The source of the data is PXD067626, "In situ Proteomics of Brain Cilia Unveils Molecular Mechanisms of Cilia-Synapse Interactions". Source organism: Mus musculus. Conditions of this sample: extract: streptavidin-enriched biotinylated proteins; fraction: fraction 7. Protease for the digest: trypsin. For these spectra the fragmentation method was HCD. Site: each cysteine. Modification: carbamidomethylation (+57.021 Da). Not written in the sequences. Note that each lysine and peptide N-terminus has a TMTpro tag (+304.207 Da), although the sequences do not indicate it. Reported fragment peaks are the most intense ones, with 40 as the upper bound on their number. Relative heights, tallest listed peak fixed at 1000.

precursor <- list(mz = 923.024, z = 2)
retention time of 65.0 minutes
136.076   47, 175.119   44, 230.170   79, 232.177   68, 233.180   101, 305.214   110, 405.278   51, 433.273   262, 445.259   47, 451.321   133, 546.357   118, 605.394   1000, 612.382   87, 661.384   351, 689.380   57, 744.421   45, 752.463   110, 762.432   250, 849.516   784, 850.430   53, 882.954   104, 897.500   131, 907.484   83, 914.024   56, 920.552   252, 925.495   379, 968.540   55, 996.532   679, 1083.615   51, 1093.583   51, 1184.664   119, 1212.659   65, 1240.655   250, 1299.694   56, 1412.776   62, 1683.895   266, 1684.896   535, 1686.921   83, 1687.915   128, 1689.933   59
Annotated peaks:
y1 +K	451.321
y3 +PG	605.394
y4 +F	752.463
y5 +P	849.516
y6 +A	920.552
y7 +Y	1083.615
y8 +T	1184.664
y9 +D	1299.694
y10 +L	1412.776
b1 +Q	433.273
b2 +L	546.357
b3 +D	661.384
b4 +T	762.432
b5 +Y	925.495
b6 +A	996.532
b7 +P	1093.583
b8 +F	1240.655
b4-H2O	744.421
b5-H2O	907.484
a1	405.278
a5	897.500
a6	968.540
a8	1212.659
prec-H2O++	914.024
immonium Y	136.076
cleaved tag	305.214
Rank 1: QLDTYAPFPGK
Estimated probability: 0.99
PTMs: only the fixed ones
Formula: C74[13C]14H135N15[15N]4O23
Monoisotopic mass: 1844.0329 Da
Share of listed intensity explained: 76%
From protein: MKIAA0225 protein (Nup205, Q6ZQG1)
Position in protein: 888-898